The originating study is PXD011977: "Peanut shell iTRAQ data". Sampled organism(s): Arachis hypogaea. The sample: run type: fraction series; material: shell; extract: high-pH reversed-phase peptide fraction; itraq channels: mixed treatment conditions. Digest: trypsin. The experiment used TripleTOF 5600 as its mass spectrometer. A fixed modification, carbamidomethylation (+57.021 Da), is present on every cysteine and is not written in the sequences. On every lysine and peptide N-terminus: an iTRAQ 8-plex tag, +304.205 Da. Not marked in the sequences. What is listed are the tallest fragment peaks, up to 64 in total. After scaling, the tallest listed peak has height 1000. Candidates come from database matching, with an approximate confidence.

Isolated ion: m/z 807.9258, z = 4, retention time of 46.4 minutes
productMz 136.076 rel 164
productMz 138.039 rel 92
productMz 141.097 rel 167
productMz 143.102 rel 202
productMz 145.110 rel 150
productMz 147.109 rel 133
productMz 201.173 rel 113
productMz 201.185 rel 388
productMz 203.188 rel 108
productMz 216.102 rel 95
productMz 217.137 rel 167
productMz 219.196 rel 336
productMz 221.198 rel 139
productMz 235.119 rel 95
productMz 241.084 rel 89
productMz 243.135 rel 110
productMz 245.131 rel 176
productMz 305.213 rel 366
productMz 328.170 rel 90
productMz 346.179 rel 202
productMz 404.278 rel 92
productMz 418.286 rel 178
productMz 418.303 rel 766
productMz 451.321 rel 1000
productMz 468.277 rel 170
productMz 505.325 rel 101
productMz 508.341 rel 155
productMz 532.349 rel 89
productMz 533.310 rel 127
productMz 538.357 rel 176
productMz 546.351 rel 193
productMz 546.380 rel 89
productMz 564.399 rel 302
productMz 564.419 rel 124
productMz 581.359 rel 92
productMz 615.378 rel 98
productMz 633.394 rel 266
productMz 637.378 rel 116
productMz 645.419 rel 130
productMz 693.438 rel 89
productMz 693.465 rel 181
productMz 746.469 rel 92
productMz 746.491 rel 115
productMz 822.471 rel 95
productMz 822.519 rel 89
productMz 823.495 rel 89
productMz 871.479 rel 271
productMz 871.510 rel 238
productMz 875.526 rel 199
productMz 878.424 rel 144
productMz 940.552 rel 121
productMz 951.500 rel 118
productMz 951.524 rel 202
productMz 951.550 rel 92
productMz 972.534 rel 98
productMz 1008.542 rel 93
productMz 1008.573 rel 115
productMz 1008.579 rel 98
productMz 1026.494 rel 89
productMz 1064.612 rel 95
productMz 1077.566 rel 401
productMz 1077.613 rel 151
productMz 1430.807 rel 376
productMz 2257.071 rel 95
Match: ISQLESDLNQSSQQSSQLEEELK [99%]
Mods: only the fixed ones
Cleavages seen: 11 of 22
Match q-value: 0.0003
Neutral mass: 3227.674 Da
Order taken from the database: S6-D7, L8-Q17
Fragment ions:
productMz 136.076 rel 164 annotation ?
productMz 138.039 rel 92 annotation ?
productMz 141.097 rel 167 annotation ?
productMz 143.102 rel 202 annotation ?
productMz 145.110 rel 150 annotation ?
productMz 147.109 rel 133 annotation ?
productMz 201.173 rel 113 annotation ?
productMz 201.185 rel 388 annotation ?
productMz 203.188 rel 108 annotation ?
productMz 216.102 rel 95 annotation ?
productMz 217.137 rel 167 annotation ?
productMz 219.196 rel 336 annotation ?
productMz 221.198 rel 139 annotation ?
productMz 235.119 rel 95 annotation ?
productMz 241.084 rel 89 annotation ?
productMz 243.135 rel 110 annotation ?
productMz 245.131 rel 176 annotation ?
productMz 305.213 rel 366 annotation tag ion
productMz 328.170 rel 90 annotation ?
productMz 346.179 rel 202 annotation ?
productMz 404.278 rel 92 annotation ?
productMz 418.286 rel 178 annotation ?
productMz 418.303 rel 766 annotation b_1
productMz 451.321 rel 1000 annotation y_1
productMz 468.277 rel 170 annotation ?
productMz 505.325 rel 101 annotation b_2
productMz 508.341 rel 155 annotation ?
productMz 532.349 rel 89 annotation ?
productMz 533.310 rel 127 annotation ?
productMz 538.357 rel 176 annotation ?
productMz 546.351 rel 193 annotation ?
productMz 546.380 rel 89 annotation ?
productMz 564.399 rel 302 annotation y_2
productMz 564.419 rel 124 annotation ?
productMz 581.359 rel 92 annotation ?
productMz 615.378 rel 98 annotation b_3-H2O
productMz 633.394 rel 266 annotation b_3
productMz 637.378 rel 116 annotation ?
productMz 645.419 rel 130 annotation ?
productMz 693.438 rel 89 annotation y_3
productMz 693.465 rel 181 annotation ?
productMz 746.469 rel 92 annotation b_4
productMz 746.491 rel 115 annotation ?
productMz 822.471 rel 95 annotation ?
productMz 822.519 rel 89 annotation ?
productMz 823.495 rel 89 annotation ?
productMz 871.479 rel 271 annotation ?
productMz 871.510 rel 238 annotation ?
productMz 875.526 rel 199 annotation b_5
productMz 878.424 rel 144 annotation ?
productMz 940.552 rel 121 annotation ?
productMz 951.500 rel 118 annotation ?
productMz 951.524 rel 202 annotation y_5
productMz 951.550 rel 92 annotation ?
productMz 972.534 rel 98 annotation ?
productMz 1008.542 rel 93 annotation ?
productMz 1008.573 rel 115 annotation ?
productMz 1008.579 rel 98 annotation ?
productMz 1026.494 rel 89 annotation ?
productMz 1064.612 rel 95 annotation y_6
productMz 1077.566 rel 401 annotation b_7
productMz 1077.613 rel 151 annotation ?
productMz 1430.807 rel 376 annotation ?
productMz 2257.071 rel 95 annotation ?